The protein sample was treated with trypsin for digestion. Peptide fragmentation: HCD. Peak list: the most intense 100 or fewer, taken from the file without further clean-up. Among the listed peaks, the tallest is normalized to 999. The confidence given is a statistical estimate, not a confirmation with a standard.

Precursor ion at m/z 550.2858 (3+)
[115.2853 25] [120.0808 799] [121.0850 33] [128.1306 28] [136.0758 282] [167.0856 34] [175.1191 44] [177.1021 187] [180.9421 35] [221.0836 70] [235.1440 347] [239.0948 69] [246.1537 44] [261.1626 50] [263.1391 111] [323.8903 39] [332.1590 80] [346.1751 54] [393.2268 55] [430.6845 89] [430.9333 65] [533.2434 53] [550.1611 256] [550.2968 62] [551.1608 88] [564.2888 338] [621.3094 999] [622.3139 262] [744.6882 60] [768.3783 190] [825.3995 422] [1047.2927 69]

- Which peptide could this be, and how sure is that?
  VYVTTFLGFGGNFAR (0.99)

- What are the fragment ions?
  F immonium 120.0808, F immonium+i 121.0850, Y immonium 136.0758, y1 175.1191, a2 235.1440, y2 246.1537, b2 263.1391, y3 393.2268, y5 564.2888, y6 621.3094, y6+i 622.3139, y7 768.3783, y8 825.3995